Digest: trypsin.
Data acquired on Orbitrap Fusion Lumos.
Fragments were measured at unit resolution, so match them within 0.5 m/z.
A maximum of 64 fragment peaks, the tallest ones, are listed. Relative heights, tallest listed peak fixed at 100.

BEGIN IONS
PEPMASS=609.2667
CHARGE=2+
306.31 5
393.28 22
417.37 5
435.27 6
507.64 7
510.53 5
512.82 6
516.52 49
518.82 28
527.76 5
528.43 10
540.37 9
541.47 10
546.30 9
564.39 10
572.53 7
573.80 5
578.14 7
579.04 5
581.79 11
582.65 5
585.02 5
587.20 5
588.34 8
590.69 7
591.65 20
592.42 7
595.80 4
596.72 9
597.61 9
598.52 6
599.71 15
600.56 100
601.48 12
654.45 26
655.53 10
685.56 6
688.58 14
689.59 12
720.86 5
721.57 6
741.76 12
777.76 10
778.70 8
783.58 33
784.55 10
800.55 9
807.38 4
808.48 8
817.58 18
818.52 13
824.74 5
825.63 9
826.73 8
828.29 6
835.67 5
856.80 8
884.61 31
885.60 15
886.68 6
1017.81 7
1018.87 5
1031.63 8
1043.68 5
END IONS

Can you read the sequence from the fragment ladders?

The precursor sits at m/z 609.2667 with charge 2+, so the neutral mass is 1216.519 Da.

Reading the y ions from the C-terminus, with water plus a proton (19.018) as the start:
y? 393.28: +374.26 = residues left unassigned
y? 540.37: +147.09 = F
y? 654.45: +114.08 = N
y? 783.58: +129.13 = E
y? 884.61: +101.03 = T
y? 1031.63: +147.02 = F
Gap from the last y ion to MH+: 185.90 = a gap (could be W, or A + D, or E + G, or S + V, in either order)

b series | from N-terminus | start H+ (1.007):
b? 435.27: +434.26 = residues left unassigned
b? 564.39: +129.12 = E
b? 825.63: +261.24 = a gap (could be F + N, or M(+15.99) + N, in either order)
b? 1043.68: +218.05 = a gap (could be A + F, or A + M(+15.99), or C + D, or M + S, in either order)
Last b ion to whole peptide (MH+, less water): 155.84 = R

Partial sequence: <gap 185.90>FTENF<gap 218.05>R.

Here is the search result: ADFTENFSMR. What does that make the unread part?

AD accounts for the 185.90 gap (calc. 186.064).
SM accounts for the 218.05 gap (calc. 218.073).
Its calculated mass is 1216.518 Da, and the precursor gives 1216.519.

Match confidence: 99%
Marked peaks: y3 393.28; y4 540.37; y5 654.45; y6 783.58; y7 884.61; y8 1031.63; y8 2+ 516.52; b4 435.27; b5 564.39; b7 825.63; b9 1043.68; b4-H2O 417.37; b5-H2O 546.30; b7-H2O 807.38; b7-NH3 808.48; parent-H2O 2+ 600.56; y5 13C 655.53; y6 13C 784.55; y7 13C 885.60